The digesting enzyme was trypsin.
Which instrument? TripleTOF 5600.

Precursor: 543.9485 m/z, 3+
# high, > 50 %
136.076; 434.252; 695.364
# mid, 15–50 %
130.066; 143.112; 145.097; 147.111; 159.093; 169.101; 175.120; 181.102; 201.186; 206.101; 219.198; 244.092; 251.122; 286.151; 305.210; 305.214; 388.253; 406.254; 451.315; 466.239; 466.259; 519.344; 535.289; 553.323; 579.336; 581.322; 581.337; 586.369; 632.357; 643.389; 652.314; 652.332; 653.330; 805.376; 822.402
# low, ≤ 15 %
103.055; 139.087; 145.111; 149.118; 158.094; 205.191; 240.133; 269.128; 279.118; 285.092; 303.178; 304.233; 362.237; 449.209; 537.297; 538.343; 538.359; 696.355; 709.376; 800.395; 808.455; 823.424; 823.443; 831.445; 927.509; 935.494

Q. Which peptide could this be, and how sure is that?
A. (itraq8)-EFNLNELYQR (0.99)

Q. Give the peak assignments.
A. immonium Y = 136.076, y(1)-17 = 158.094, y(1) = 175.120, y(2)-17 = 286.151, y(2) = 303.178, cleaved tag = 305.214, a(1) = 406.254, b(1) = 434.252, y(3)-17 = 449.209, y(3) = 466.239, a(2) = 553.323, y(4) = 579.336, b(2) = 581.322, b(3) = 695.364, y(6)-17 = 805.376, b(4) = 808.455, y(6) = 822.402, y(7) = 935.494